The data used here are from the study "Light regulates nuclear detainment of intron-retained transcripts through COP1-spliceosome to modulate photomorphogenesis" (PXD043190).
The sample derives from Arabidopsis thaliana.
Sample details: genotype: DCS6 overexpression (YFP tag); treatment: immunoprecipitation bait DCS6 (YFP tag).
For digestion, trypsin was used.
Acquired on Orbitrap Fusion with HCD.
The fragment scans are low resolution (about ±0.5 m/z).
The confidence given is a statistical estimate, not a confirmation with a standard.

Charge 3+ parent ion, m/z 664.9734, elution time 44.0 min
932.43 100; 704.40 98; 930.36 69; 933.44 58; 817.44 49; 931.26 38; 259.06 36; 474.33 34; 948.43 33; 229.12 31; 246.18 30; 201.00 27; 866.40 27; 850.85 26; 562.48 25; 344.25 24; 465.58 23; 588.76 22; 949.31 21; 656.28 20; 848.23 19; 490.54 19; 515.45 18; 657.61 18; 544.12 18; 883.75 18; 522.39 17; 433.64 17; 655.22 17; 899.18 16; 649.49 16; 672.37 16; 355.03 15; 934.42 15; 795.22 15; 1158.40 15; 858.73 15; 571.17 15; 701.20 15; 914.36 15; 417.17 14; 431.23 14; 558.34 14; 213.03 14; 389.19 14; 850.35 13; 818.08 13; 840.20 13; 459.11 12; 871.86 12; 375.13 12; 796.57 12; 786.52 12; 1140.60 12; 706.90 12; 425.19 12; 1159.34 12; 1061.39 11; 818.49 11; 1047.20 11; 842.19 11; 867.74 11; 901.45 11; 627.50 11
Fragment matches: 246.18 -> y(2), 375.13 -> y(3), 474.33 -> y(4), 704.40 -> y(6), 817.44 -> y(7), 795.22 -> y(14)^2, 417.17 -> b(7)^2, 948.43 -> b(8), 1061.39 -> b(9), 588.76 -> b(10)^2, 259.06 -> b(2)-H2O, 930.36 -> b(8)-H2O, 522.39 -> b(9)-H2O^2, 932.43 -> y(16)^2 or y(8), 931.26 -> b(8)-H2O+i, 949.31 -> b(8)+i
Top hit: EM(ox)QGKENDIDLDDVEVK
Assignment confidence: 99%
Mods: oxidation on M2; Share of listed intensity explained: 42%; Cleavages seen: 9 of 16; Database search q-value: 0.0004; Observed mass: 1991.898 Da